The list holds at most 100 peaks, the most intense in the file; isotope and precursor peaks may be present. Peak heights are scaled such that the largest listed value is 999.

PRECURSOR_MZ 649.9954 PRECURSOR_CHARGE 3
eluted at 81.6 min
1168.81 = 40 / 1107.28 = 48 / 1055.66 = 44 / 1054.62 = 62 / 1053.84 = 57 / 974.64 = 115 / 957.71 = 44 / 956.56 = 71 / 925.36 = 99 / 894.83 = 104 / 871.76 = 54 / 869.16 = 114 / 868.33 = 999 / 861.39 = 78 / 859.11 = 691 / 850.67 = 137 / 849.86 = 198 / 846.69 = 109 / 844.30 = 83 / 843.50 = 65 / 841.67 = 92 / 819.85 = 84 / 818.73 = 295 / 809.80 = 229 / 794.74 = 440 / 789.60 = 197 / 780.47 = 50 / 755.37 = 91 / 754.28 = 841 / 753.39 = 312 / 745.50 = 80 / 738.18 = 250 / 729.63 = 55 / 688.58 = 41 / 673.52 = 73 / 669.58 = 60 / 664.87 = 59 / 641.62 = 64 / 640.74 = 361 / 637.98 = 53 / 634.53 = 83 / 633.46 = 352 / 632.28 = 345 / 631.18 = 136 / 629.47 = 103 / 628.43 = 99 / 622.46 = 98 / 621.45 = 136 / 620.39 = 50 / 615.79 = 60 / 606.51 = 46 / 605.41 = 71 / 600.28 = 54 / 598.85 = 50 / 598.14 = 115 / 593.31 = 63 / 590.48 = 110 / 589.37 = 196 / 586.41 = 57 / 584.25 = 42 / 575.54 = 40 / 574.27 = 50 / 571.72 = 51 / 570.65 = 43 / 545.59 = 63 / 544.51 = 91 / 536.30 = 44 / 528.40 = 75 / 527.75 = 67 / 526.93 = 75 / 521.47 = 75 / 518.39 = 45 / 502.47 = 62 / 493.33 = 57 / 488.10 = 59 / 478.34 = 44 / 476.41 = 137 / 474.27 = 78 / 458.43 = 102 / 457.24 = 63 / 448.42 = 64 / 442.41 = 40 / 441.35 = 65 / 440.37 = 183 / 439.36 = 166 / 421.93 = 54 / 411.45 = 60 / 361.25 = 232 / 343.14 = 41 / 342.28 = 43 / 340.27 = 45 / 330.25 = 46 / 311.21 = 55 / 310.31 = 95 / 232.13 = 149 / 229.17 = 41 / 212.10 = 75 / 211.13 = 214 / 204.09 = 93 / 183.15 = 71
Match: C(+57.02)AELEEELK(+57.02)TVTNNLK (confidence 70%)
Precursor neutral mass: 1946.964 Da
Identified fragments: 204.09 = a2, 232.13 = b2, 361.25 = b3, 474.27 = b4, 544.51 = y9^2, 589.37 = y5, 631.18 = b10^2, 673.52 = y11^2, 688.58 = y6, 738.18 = y12^2, 789.60 = y7, 794.74 = y13^2, 859.11 = y14^2, 861.39 = b7, 894.83 = y15^2, 974.64 = y8

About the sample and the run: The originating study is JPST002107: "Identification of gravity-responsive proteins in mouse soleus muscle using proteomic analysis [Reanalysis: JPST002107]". Sample origin: Mus musculus. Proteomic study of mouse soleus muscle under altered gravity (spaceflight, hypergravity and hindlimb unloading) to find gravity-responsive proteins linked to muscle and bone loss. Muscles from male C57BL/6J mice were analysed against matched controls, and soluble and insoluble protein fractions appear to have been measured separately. Sample conditions: strain: C57BL/6J; material: soleus muscle; treatment: spaceflight. Enzymatic digestion was performed using trypsin. Measurements were performed with LTQ Orbitrap Elite as the instrument. Low-resolution MS/MS; allow 0.5 m/z on fragment masses.